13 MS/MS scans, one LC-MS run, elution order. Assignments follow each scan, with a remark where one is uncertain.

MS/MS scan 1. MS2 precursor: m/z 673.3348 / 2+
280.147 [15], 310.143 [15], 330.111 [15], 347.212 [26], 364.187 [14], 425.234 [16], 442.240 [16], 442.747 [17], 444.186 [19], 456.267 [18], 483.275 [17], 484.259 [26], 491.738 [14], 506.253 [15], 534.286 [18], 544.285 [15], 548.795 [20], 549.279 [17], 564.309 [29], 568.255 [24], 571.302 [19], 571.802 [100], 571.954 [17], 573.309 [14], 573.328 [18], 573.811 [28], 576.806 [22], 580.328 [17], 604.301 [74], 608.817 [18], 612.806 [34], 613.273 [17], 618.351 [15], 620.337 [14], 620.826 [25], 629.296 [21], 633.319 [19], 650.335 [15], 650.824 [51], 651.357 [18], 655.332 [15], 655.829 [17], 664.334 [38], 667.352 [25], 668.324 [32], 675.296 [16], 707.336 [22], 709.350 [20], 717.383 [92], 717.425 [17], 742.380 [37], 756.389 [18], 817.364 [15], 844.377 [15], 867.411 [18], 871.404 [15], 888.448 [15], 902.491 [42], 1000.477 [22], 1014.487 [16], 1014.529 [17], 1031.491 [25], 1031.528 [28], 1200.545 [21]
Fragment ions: 604.301 y(5); 717.383 y(6); 902.491 y(7); 1031.528 y(8); 629.296 b(5); 742.380 b(6); 871.404 b(7); 442.747 y(7)-H2O 2+; 1014.529 y(8)-NH3; 571.302 y(9)-H2O 2+; 571.802 y(9)-NH3 2+; 491.738 b(8)-NH3 2+; 664.334 p-H2O 2+
Possible peptides:
- DAQEK(cam)LEQAEK 60%

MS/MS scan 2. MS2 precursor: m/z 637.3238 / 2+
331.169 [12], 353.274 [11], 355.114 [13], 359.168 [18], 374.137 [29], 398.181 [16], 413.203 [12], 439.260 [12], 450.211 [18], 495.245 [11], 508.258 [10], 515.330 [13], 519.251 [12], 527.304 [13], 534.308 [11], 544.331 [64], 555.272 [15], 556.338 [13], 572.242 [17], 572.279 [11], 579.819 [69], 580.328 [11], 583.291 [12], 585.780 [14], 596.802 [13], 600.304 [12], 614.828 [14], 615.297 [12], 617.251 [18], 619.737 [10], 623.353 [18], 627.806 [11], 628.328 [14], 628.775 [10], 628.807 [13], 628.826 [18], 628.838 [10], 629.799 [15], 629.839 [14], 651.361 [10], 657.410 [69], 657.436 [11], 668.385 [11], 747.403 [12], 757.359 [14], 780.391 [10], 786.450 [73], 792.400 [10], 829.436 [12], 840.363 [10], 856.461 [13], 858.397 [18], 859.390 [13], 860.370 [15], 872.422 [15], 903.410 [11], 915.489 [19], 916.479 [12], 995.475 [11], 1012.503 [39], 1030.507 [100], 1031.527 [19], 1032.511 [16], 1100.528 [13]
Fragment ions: 544.331 y(4); 657.410 y(5); 786.450 y(6); 915.489 y(7); 1030.507 y(8); 579.819 y(9) 2+; 617.251 b(5); 858.397 b(7); 527.304 y(4)-NH3; 1012.503 y(8)-H2O; 840.363 b(7)-H2O; 331.169 a(3); 628.328 p-H2O 2+; 628.807 p-NH3 2+; 628.826 p-H2O 2+ isotope
Possible peptides:
- N(deam)KDEEIQQLR 98%

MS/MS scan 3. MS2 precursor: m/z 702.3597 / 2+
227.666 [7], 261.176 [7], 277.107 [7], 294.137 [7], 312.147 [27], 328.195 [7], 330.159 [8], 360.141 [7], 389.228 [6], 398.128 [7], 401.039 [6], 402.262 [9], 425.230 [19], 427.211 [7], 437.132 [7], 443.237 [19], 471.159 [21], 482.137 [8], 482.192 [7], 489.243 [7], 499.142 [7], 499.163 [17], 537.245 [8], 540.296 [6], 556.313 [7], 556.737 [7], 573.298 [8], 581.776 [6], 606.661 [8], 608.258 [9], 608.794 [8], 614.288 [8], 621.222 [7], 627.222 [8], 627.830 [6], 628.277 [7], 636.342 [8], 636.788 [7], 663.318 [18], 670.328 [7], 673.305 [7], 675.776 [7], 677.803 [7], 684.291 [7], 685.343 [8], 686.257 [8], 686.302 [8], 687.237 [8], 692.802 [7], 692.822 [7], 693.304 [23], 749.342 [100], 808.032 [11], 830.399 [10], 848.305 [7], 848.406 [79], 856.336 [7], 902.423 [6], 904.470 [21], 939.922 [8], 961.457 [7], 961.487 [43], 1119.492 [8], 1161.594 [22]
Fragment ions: 749.342 y(8); 848.406 y(9); 961.487 y(10); 1161.594 y(12); 556.313 b(5); 830.399 y(9)-H2O; 636.342 y(13)-H2O 2+
Possible peptides:
- NQSIIVSGE(cam)SGAGK 35%

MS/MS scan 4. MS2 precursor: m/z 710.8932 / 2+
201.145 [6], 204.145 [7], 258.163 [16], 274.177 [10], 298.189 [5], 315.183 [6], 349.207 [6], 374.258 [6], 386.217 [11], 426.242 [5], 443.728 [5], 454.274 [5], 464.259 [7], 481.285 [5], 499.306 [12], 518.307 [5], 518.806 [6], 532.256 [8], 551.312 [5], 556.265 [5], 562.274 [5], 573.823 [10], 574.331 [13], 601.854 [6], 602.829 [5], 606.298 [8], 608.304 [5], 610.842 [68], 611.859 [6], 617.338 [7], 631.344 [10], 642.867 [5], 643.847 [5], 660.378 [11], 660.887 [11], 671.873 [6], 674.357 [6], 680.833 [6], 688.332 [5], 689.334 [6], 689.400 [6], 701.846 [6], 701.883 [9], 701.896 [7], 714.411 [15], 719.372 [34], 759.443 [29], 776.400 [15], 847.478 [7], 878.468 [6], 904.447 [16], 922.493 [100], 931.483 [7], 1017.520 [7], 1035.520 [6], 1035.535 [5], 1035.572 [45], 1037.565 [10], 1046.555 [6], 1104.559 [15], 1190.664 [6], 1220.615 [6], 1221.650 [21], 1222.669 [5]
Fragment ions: 631.344 y(5); 759.443 y(6); 922.493 y(7); 1035.572 y(8); 610.842 y(10) 2+; 660.378 y(11) 2+; 1104.559 b(9); 573.823 y(9)-NH3 2+; 481.285 b(5)-H2O; 701.883 p-H2O 2+
Possible peptides:
- TVGQLYKE(cam)QLGK 40%
- TVGQLYK(cam)EQLGK 35%
Positional isomers that this scan does not fully resolve.

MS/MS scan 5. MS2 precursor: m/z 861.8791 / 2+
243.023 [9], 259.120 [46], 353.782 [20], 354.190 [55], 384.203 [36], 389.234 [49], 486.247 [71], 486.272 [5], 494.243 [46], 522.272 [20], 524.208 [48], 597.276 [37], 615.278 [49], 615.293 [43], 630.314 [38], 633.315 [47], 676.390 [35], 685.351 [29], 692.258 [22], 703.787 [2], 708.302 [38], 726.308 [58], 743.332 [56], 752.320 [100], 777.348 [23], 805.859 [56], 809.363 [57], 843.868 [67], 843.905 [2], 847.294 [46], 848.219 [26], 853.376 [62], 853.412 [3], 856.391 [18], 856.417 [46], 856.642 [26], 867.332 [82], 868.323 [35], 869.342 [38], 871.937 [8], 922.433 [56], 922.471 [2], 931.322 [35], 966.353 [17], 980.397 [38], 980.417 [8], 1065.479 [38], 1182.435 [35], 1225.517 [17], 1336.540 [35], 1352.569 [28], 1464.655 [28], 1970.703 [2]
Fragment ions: 752.320 y(6); 867.332 y(7); 980.417 y(8); 1464.655 y(12); 615.278 b(5); 743.332 b(6); 856.417 b(7); 726.308 b(6)-NH3; 853.376 p-NH3 2+
Possible peptides:
- (cam)-NSLQDQLDEEM(ox)EAK 30%

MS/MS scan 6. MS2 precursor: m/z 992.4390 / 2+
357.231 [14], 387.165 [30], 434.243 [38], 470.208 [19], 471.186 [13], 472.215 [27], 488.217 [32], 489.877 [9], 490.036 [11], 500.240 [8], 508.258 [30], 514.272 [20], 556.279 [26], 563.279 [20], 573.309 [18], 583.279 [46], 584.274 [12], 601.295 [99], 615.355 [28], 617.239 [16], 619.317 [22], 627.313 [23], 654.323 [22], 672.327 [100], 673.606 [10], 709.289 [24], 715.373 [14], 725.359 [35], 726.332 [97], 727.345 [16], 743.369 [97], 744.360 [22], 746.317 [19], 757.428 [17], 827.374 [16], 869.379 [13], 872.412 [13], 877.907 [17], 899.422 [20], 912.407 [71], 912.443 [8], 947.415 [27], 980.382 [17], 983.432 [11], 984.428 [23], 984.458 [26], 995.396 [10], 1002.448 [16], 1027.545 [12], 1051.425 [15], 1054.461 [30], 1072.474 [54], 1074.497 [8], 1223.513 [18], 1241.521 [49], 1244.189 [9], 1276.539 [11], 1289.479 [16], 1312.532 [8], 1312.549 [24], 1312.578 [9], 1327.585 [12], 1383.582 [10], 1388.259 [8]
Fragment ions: 726.332 y(5); 912.407 y(6); 983.432 y(7); 1241.521 y(9); 1312.578 y(10); 1383.582 y(11); 672.327 b(6); 743.369 b(7); 872.412 b(8); 1072.474 b(10); 1223.513 y(9)-H2O; 583.279 b(5)-H2O; 725.359 b(7)-H2O; 984.428 b(9)-NH3; 1054.461 b(10)-H2O; 387.165 internal EAW
Possible peptides:
- TEEQIAAEEAWYE(cam)TEK 20%
- TEEQIAAEEAWYETE(cam)K 20%
Positional isomers that this scan does not fully resolve.

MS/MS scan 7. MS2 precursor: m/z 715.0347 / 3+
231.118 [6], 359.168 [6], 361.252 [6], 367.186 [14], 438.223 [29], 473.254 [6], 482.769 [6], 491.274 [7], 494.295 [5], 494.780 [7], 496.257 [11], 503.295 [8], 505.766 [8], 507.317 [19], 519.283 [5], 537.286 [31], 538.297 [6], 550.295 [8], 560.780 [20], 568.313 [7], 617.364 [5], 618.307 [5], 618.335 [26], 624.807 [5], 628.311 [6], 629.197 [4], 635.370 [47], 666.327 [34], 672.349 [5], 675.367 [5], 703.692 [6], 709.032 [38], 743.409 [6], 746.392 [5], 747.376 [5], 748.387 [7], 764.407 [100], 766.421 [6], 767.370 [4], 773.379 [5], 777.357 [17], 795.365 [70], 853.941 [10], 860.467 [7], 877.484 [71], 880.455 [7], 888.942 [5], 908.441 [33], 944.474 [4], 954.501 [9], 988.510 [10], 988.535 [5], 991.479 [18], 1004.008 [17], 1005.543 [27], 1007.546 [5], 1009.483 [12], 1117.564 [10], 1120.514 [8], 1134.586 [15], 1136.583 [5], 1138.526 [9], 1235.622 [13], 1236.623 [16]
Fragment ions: 635.370 y(4); 764.407 y(5); 877.484 y(6); 1005.543 y(7); 1134.586 y(8); 1235.622 y(9); 537.286 b(5); 666.327 b(6); 795.365 b(7); 908.441 b(8); 1009.483 b(9); 1138.526 b(10); 618.335 y(4)-NH3; 746.392 y(5)-H2O; 747.376 y(5)-NH3; 860.467 y(6)-NH3; 988.510 y(7)-NH3; 1117.564 y(8)-NH3; 880.455 y(14)-NH3 2+; 944.474 y(15)-NH3 2+; 777.357 b(7)-H2O; 991.479 b(9)-H2O; 1120.514 b(10)-H2O; 624.807 b(11)-H2O 2+; 767.370 a(7); 709.032 p-H2O 3+; 1236.623 y(9) isotope
Possible peptides:
- HTQAVEELTEQLEQFK(cam)R 70%

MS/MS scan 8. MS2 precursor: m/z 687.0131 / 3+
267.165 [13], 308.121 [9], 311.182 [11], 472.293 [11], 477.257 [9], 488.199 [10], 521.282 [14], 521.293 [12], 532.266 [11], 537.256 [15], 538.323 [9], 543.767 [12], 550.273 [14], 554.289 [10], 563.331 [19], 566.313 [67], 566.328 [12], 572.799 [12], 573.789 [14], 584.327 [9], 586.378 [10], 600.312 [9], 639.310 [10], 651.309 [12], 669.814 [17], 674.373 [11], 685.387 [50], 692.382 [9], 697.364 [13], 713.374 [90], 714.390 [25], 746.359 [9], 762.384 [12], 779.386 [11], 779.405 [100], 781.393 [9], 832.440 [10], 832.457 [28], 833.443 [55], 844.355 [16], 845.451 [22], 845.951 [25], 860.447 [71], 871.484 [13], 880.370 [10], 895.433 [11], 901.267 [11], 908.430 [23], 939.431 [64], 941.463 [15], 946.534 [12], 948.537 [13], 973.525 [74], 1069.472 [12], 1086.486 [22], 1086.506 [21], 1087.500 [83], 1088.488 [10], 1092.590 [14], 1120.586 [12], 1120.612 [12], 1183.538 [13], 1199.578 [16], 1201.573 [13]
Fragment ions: 563.331 y(4); 692.382 y(5); 779.405 y(6); 939.431 y(7); 1086.506 y(8); 1199.578 y(9); 311.182 b(2); 566.313 b(5); 713.374 b(6); 860.447 b(7); 973.525 b(8); 1120.586 b(9); 908.430 b(14) 2+; 674.373 y(5)-H2O; 762.384 y(6)-NH3; 1069.472 y(8)-NH3; 477.257 b(4)-H2O
Possible peptides:
- (cam)-RPPSAFFLFC(cam)SEYRPK 65%

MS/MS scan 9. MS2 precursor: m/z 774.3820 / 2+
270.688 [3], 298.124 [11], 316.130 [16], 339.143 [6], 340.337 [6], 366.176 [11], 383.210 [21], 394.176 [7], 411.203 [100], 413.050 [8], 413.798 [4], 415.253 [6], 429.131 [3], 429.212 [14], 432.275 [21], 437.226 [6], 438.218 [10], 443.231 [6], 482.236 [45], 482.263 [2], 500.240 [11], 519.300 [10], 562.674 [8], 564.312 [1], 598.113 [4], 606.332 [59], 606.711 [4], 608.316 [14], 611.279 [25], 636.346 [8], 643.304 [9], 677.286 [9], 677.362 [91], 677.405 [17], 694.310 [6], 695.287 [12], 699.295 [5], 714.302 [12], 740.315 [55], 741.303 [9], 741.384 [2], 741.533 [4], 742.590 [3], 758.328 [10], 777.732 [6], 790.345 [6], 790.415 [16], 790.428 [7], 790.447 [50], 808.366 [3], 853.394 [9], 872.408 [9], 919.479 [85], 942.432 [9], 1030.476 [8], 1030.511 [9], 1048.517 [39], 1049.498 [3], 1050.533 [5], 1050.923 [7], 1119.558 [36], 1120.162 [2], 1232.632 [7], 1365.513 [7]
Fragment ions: 606.332 y(6); 677.362 y(7); 790.447 y(8); 919.479 y(9); 1048.517 y(10); 1119.558 y(11); 1232.632 y(12); 500.240 b(4); 758.328 b(6); 942.432 b(8); 1030.511 y(10)-H2O; 608.316 y(12)-NH3 2+; 611.279 b(5)-H2O; 740.315 b(6)-H2O; 853.394 b(7)-H2O
Possible peptides:
- (cam)-EELAEELASSLSGR 45%
- EE(cam)LAEELASSLSGR 15%
- E(cam)ELAEELASSLSGR 10%
Positional isomers that this scan does not fully resolve.

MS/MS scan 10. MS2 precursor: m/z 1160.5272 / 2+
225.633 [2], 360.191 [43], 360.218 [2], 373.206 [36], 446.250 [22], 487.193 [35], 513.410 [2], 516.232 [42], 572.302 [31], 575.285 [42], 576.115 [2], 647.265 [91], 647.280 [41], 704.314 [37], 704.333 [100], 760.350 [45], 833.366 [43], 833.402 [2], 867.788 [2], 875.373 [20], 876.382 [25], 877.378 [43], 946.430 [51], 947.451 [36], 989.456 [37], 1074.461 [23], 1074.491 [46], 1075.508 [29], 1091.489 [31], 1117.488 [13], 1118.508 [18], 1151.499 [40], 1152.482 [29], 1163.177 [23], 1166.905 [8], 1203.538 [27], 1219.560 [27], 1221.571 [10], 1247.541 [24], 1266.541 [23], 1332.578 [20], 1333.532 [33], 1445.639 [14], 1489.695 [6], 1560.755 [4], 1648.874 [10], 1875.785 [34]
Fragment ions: 575.285 y(5); 704.314 y(6); 833.366 y(7); 946.430 y(8); 1074.491 y(9); 1203.538 y(10); 1332.578 y(11); 1445.639 y(12); 516.232 b(4); 647.265 b(5); 760.350 b(6); 875.373 b(7); 1117.488 b(9); 1151.499 p-H2O 2+
Possible peptides:
- (cam)-MAQQMLDLEEQLEEEEAAR 55%
- MAQQM(cam)LDLEEQLEEEEAAR 15%
Positional isomers that this scan does not fully resolve.

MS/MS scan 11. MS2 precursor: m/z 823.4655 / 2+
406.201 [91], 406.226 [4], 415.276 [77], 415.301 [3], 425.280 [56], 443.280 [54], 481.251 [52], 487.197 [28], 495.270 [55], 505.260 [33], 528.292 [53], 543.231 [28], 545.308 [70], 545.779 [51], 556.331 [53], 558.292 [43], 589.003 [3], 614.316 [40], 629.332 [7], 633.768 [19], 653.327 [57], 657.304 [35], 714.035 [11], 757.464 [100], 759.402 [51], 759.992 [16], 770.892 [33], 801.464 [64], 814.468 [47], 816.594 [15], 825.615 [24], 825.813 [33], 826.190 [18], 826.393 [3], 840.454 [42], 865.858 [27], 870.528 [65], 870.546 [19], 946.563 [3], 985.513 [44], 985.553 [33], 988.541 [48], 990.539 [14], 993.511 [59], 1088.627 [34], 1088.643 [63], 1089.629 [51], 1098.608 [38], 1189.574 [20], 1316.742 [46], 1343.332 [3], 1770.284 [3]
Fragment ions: 545.308 y(4); 757.464 y(6); 870.546 y(7); 1088.643 y(9); 558.292 b(5); 629.332 b(6); 988.541 b(9); 814.468 p-H2O 2+
Possible peptides:
- SGKLD(cam)AFLVLEQLR 30%
- SGK(cam)LDAFLVLEQLR 5%
- (cam)-SGKLDAFLVLEQLR 5%
Positional isomers that this scan does not fully resolve.

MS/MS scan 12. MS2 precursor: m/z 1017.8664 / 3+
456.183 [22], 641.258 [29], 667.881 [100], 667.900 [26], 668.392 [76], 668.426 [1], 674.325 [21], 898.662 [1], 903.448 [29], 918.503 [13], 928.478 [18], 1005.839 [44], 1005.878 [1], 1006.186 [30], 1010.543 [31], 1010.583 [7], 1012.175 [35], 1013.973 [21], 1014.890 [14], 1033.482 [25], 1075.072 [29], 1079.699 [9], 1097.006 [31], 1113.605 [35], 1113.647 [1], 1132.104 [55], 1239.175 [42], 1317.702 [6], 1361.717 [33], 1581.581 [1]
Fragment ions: 667.881 y(11) 2+; 918.503 y(15) 2+; 1010.543 y(17) 2+; 1075.072 y(18) 2+; 1317.702 y(23) 2+; 903.448 b(10); 1012.175 p-NH3 3+
Possible peptides:
- DGSASGTTLLEALDC(cam)ILPPTRPTD(cam)KPLR 25%
- DGSASGTTLLEALDC(cam)ILPPTRPTDK(cam)PLR 10%
Positional isomers that this scan does not fully resolve.

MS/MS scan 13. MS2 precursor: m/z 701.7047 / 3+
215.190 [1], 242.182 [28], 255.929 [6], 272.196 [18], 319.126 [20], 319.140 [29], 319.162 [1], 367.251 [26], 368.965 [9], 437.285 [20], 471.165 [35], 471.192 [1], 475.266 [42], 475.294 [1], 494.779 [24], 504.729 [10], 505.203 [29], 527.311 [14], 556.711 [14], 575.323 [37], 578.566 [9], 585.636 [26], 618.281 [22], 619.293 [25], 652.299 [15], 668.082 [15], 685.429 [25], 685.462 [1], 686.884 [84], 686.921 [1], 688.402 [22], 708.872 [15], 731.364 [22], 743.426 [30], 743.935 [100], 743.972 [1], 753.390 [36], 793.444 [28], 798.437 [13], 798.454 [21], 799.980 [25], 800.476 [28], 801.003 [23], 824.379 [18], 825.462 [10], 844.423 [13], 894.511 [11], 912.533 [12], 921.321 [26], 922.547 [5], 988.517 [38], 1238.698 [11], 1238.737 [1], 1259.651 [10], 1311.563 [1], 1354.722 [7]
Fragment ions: 575.323 y(7); 688.402 y(8); 825.462 y(9); 988.517 y(10); 1259.651 y(13); 686.884 y(14) 2+; 743.426 y(15) 2+; 799.980 y(16) 2+; 618.281 b(4); 731.364 b(5); 844.423 b(6); 1354.722 y(14)-H2O; 800.476 y(16) 2+ isotope
Possible peptides:
- (cam)-TC(cam)WLILASIYHLGAAGATK 40%

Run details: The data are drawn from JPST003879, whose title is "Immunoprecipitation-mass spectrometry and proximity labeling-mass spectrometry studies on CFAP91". The specimen is from Mus musculus. Conditions of this sample: method: nanoLC-MS/MS, timsTOF Pro. The enzyme used for digestion was trypsin.